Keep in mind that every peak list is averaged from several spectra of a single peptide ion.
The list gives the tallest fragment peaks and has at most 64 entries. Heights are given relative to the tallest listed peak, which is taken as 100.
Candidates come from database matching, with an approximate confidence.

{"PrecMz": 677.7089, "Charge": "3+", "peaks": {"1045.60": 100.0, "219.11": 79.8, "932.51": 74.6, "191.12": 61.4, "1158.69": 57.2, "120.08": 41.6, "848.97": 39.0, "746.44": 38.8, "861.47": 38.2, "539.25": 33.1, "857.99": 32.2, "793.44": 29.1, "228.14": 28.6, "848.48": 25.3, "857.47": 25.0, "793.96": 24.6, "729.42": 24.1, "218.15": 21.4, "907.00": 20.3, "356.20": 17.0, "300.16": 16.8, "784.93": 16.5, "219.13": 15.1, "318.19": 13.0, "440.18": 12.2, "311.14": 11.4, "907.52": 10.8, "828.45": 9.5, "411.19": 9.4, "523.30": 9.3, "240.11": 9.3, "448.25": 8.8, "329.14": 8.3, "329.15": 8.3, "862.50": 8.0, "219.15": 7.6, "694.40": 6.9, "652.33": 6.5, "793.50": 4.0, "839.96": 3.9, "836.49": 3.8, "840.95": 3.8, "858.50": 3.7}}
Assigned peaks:
y2 218.15
y4 448.25
y7 746.44
y8 861.47
y9 932.51
y10 1045.60
y10^2+ 523.30
y11 1158.69
y14^2+ 729.42
y15^2+ 793.44
y16^2+ 857.47
y17^2+ 907.00
b2 219.11
b3 318.19
b17^2+ 907.52
y15-17^2+ 784.93
y16-18^2+ 848.48
y16-17^2+ 848.97
a2 191.12
internal VQ 228.14
internal AEV 300.16
internal QAE-18 311.14
internal QAE 329.15
internal VQQ 356.20
imm. F 120.08
y16^2+ 13C 857.99
y16^2+ 13C2 858.50
Sequence: AFVQQAEVILADGKLTEAK, 0.99
Molecular formula: C91H151N23O29
Theoretical neutral mass: 2030.1048 Da
Intensity explained: 84%
Cleavages seen: 11 of 18
Residues whose order the peaks leave open: A1-F2, A6-V8, G13-L15, T16-E17, A18-K19

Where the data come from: This one is from Zea mays. Fragmentation by CID.